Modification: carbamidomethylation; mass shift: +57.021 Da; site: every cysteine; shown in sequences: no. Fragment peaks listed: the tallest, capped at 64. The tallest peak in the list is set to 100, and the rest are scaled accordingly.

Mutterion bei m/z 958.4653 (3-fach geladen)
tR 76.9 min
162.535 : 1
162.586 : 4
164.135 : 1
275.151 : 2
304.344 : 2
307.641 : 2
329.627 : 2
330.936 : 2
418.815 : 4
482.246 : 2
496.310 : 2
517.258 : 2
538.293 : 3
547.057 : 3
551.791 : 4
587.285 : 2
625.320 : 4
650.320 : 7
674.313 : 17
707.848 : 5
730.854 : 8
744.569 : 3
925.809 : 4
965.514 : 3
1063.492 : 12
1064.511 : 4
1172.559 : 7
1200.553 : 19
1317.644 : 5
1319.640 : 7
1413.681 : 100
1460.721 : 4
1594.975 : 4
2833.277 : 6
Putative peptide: RQNT[Phospho]IEQLHFIPGGGGSGGGVASNQGVR - 60% / other - 40%
Interpreted peaks:
b4-H3PO4: 482.246
b9-H3PO4²⁺: 551.791
b10-H3PO4²⁺: 625.320
b10²⁺: 674.313
b11²⁺: 730.854
precursor-H3PO4³⁺: 925.809
b8-H3PO4: 965.514
b8: 1063.492
a9: 1172.559
b9: 1200.553
y17: 1413.681

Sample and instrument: Biological source: Carassius carassius. Sample conditions: material: brain; extract: phosphopeptides (TiO2 enrichment). Proteolysis: trypsin. Instrument | Q Exactive.